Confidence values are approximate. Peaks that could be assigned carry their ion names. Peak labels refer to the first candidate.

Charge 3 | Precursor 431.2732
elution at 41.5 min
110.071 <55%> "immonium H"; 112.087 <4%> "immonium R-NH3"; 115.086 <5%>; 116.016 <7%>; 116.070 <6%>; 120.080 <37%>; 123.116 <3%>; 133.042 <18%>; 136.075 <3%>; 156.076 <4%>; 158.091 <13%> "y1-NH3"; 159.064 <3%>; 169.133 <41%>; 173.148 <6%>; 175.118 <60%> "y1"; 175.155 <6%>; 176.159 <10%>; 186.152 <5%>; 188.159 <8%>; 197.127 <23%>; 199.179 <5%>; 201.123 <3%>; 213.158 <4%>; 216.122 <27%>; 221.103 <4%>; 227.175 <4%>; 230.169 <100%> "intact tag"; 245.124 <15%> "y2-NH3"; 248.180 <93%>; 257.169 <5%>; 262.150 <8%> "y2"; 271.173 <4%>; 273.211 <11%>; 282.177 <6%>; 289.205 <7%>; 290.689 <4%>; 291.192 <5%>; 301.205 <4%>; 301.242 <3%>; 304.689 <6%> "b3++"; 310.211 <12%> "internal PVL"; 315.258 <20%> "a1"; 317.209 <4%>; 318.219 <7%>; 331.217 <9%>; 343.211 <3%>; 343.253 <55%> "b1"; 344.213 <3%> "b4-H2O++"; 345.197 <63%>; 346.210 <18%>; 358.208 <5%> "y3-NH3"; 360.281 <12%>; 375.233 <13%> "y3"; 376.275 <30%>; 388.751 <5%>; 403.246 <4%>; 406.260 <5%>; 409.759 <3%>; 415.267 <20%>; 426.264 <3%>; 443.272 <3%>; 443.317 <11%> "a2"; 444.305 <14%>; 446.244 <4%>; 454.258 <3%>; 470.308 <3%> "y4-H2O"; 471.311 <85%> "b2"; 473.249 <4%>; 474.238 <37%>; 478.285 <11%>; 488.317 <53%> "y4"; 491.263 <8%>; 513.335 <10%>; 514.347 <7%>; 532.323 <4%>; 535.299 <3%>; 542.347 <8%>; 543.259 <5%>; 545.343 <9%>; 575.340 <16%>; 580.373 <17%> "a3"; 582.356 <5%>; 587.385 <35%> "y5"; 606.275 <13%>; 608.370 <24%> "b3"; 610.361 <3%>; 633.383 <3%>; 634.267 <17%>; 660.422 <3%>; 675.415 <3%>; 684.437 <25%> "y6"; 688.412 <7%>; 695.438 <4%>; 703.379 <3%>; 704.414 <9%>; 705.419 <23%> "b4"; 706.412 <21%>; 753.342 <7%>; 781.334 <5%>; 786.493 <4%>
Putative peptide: [TMT6plex]-LQHPVLLSR [very strong, 99%]
Precursor mass error: +0.2 ppm
Measured neutral mass: 1290.798 Da
Residues the ladder does not order: none

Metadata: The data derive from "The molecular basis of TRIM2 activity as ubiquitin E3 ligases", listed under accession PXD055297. The study's record names Homo sapiens and Mus musculus. The sample: method: TMT isobaric labelling, high pH reversed-phase fractionation, nanoLC-MS/MS DDA; fraction: fraction 3. Cleavage enzyme: trypsin. Fragmented using HCD.